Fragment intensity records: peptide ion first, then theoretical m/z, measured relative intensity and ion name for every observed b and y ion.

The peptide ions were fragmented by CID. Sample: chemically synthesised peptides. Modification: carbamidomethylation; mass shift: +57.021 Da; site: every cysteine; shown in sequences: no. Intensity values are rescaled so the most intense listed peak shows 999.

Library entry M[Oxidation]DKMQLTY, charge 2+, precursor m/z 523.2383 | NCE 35
182.081 250 y1
263.070 20 b2
283.129 340 y2
325.635 10 b5^2
382.177 60 b6^2
391.165 30 b3
392.207 20 y6^2
396.213 80 y3
432.701 999 b7^2
650.264 150 b5
655.312 20 y5
763.348 460 b6
783.407 30 y6
864.395 490 b7

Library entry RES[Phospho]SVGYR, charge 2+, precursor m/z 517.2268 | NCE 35
175.119 549 y1
270.594 20 b4^2
286.151 470 b2
291.156 20 y5^2
320.129 30 b5^2
338.182 210 y2
348.639 60 b6^2
374.655 160 y6^2
395.204 659 y3
430.171 180 b7^2
439.176 160 y7^2
453.149 450 b3
494.272 440 y4
540.181 60 b4
581.304 999 y5
639.250 230 b5
696.271 160 b6
748.303 310 y6
859.335 340 b7
877.345 100 y7

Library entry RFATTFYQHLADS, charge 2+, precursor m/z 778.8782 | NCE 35
304.177 20 b2
405.198 10 y4
476.262 20 b4
542.257 80 y5
577.309 689 b5
591.775 10 y10^2
627.293 90 y11^2
633.325 639 b10^2
668.844 569 b11^2
670.315 50 y6
724.378 90 b6
726.357 999 b12^2
833.379 40 y7
887.441 110 b7
980.447 20 y8
1015.500 390 b8
1081.495 20 y9
1152.558 100 b9

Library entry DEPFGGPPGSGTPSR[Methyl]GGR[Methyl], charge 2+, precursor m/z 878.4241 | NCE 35
528.781 20 y11^2
577.307 50 y12^2
605.818 40 y13^2
634.329 40 y14^2
657.379 10 y6
707.863 30 y15^2
756.389 589 y16^2
758.427 10 y7
784.360 10 b17^2
815.448 20 y8
820.911 999 y17^2
854.368 20 b9
1453.671 10 b15